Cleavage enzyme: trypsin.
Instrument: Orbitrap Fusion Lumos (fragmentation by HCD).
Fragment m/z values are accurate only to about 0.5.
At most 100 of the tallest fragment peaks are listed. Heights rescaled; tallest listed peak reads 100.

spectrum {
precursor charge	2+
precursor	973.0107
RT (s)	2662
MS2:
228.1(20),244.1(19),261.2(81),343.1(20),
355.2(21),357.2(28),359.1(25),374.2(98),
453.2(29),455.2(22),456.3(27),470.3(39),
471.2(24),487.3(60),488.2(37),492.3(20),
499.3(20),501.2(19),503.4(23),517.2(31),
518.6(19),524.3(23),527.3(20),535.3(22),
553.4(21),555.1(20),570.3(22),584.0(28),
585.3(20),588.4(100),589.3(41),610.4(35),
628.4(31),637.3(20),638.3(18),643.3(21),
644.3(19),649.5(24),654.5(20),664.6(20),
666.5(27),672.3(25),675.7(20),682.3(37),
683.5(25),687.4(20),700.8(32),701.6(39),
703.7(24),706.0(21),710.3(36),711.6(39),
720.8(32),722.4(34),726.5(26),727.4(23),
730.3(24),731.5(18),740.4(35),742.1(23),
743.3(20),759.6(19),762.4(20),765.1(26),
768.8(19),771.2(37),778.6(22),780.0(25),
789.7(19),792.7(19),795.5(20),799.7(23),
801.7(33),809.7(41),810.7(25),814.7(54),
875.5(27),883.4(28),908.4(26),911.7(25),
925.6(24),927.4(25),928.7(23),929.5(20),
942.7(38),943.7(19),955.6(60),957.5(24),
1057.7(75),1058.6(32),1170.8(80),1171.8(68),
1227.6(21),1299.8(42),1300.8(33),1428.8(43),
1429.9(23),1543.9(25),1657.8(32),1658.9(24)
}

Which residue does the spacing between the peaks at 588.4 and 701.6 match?
The match is leucine or isoleucine (L/I): gap 113.2, residue mass 113.1.

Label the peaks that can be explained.
y2 = 261.2, y3 = 374.2, y4 = 487.3, y5 = 588.4, y6 = 701.6, y7 = 814.7, y8 = 942.7, y9 = 1057.7, y10 = 1170.8, y11 = 1299.8, y12 = 1428.8, y13 = 1543.9, y14 = 1657.8, b5 = 517.2, y8-17 = 925.6, b5-18 = 499.3, b11-17 = 1227.6, y5 iso1 = 589.3, y8 iso1 = 943.7, y9 iso1 = 1058.6, y10 iso1 = 1171.8, y11 iso1 = 1300.8, y12 iso1 = 1429.9, y14 iso1 = 1658.9

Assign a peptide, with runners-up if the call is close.
SSLNDEELDQLITLLNK
ID confidence: 0.99

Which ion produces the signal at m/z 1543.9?
m/z 1543.9 is identified as y13, representing the last 13 residues (DEELDQLITLLNK), charge 1+.

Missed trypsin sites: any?
Missed cleavages: none.

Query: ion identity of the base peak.
The ion at m/z 588.4 is y5, corresponding to the last 5 residues (TLLNK), charge 1+.